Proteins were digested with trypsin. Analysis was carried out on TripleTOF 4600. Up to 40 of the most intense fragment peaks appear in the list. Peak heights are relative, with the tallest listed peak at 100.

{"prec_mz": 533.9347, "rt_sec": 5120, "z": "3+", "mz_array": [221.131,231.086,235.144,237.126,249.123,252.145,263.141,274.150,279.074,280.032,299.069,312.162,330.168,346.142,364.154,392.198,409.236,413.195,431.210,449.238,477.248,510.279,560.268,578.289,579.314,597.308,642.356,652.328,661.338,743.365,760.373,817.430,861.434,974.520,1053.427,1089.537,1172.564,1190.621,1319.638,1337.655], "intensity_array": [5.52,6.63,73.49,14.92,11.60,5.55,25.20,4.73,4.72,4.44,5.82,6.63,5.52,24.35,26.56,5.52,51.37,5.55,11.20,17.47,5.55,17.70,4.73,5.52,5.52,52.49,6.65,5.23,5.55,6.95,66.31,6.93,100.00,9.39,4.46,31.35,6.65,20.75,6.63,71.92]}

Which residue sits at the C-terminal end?
Arginine (R).

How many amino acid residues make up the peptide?
13 residues in total.

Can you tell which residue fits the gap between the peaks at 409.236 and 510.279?
Gap of 101.043 observed, consistent with residue mass 101.048 for threonine (T).

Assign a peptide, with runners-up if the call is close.
YVFTDITYSTPHR
Match confidence: 99%
Not ruled out: n/a

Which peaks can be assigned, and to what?
861.434,y7
235.144,a2
1337.655,y11
760.373,y6
597.308,y5
409.236,y3
1089.537,y9
364.154,internal FTD
263.141,b2
346.142,internal FTD-H2O
510.279,y4
249.123,internal FT
431.210,y7++
974.520,y8
1172.564,y10-H2O
1319.638,y11-H2O
221.131,internal FT-CO
330.168,internal TDI
392.198,b3-H2O